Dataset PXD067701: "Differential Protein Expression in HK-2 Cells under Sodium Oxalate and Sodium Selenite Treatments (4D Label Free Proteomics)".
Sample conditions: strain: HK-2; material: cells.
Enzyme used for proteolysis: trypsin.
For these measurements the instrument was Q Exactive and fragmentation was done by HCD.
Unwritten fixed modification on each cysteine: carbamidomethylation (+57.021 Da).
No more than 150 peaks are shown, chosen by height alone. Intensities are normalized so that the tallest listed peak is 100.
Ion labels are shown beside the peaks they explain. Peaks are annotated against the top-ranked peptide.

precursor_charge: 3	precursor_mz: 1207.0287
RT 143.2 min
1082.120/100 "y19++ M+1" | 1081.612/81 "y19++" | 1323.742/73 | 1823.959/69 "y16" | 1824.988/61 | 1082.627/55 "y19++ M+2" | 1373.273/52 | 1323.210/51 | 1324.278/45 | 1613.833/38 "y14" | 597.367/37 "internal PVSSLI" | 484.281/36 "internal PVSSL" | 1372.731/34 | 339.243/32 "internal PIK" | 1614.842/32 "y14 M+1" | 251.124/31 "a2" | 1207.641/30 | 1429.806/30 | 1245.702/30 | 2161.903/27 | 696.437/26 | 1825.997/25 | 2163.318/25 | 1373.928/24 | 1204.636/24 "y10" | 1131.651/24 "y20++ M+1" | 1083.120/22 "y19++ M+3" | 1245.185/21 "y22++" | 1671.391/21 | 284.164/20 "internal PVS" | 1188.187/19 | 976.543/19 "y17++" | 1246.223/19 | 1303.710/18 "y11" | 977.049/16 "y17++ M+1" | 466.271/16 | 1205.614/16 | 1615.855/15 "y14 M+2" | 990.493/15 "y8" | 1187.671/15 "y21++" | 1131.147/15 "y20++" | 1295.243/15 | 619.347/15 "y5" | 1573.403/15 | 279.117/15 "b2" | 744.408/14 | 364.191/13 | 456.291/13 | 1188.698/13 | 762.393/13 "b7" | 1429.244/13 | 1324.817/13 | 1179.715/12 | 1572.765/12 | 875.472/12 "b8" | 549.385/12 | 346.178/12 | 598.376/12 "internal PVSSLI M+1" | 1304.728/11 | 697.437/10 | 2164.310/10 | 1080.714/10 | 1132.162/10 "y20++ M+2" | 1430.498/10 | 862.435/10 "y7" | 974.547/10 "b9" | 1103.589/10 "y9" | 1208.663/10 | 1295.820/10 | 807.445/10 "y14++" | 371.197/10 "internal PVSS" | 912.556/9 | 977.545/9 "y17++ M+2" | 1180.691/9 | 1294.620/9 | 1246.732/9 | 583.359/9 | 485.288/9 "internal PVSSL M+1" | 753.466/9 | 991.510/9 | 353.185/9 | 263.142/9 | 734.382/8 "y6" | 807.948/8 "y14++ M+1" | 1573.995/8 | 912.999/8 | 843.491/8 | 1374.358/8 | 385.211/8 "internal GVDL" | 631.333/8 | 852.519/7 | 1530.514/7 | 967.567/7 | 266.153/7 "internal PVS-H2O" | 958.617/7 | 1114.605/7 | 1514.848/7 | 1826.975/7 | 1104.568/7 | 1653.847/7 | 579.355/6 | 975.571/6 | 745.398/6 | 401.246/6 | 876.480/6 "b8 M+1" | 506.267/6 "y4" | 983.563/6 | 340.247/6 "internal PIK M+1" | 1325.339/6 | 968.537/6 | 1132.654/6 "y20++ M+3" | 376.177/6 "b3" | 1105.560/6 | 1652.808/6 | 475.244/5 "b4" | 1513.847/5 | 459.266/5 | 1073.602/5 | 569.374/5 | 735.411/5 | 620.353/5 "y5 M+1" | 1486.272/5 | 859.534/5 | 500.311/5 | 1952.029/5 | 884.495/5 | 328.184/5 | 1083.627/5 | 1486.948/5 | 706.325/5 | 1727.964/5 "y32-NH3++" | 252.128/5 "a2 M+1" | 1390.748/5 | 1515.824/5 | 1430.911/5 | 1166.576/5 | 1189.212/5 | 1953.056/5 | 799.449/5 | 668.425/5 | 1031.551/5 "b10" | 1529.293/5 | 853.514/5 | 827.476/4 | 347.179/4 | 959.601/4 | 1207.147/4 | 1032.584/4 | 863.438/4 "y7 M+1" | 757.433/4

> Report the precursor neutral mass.
3618.064 Da, calculated as (m/z − 1.00728) × 3.

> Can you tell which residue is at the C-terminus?
Arginine, R.

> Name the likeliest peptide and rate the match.
  FMPVSSLIVGVDLVPIKPLPNVVTLQQDITTER: firm, 99%

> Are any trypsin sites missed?
Missed sites: 0.